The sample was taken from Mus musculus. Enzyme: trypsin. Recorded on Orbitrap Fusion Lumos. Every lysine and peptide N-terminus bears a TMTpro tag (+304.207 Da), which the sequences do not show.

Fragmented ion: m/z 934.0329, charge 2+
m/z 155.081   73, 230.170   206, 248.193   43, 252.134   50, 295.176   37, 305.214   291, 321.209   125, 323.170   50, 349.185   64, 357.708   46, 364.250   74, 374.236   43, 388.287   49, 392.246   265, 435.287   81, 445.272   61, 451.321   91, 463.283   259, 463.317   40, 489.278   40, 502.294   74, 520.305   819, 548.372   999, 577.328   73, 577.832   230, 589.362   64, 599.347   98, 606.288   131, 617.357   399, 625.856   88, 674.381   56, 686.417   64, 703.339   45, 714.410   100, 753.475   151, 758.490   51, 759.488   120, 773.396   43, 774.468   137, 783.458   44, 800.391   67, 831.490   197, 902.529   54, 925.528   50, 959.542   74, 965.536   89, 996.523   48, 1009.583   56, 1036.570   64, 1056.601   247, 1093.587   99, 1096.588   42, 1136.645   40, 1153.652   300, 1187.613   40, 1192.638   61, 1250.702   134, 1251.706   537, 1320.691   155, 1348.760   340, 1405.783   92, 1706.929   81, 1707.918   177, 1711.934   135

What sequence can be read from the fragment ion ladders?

The neutral mass calculated from the precursor m/z 934.0329 and charge 2+ is 1866.051 Da.

The y series goes from the C-terminus, and its starting value is water plus a proton (19.018):
y1 451.321: +432.303 = K(+304.21)
y2 548.372: +97.051 = P
y4 774.468: +226.096 = a mass that would fit E + P
y5 831.490: +57.022 = G
y6 902.529: +71.039 = A
y7 959.542: +57.013 = G
y8 1056.601: +97.059 = P
y9 1153.652: +97.051 = P
y10 1250.702: +97.050 = P
Last y ion to whole peptide (MH+): 616.36 = a stretch of undetermined residues

Starting from a proton (1.007), the b series reads from the N-terminus:
b1 392.246: +391.239 = S with the terminal +304.21
b2 463.283: +71.037 = A
b3 520.305: +57.022 = G
b4 617.357: +97.052 = P
b5 714.410: +97.053 = P
b? 965.536: +251.126 = a stretch of undetermined residues
b? 1036.570: +71.034 = A
b? 1093.587: +57.017 = G

So far the sequence reads SAGPPPPGAG[gap 226.096]PK, with masses in place of the unread parts.

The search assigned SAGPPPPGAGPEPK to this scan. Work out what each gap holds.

226.096 = PE (calculated 226.095)
Its calculated mass is 1866.050 Da, and the precursor gives 1866.051.

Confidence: 99%
Peak identities:
int GP 155.081
int GPP 252.134
tag ion 305.214
int AGPP 323.170
int GPPP 349.185
a1 364.250
b1 392.246
a2 435.287
b2-H2O 445.272
y1 451.321
b2 463.283
b3-H2O 502.294
b3 520.305
y2 548.372
y9++ 577.328
a4 589.362
b4-H2O 599.347
b4 617.357
y10++ 625.856
y11++ 674.381
a5 686.417
b5 714.410
y4 774.468
y5 831.490
y6 902.529
y7 959.542
b8 965.536
b9 1036.570
y8 1056.601
b10 1093.587
y9 1153.652
y10 1250.702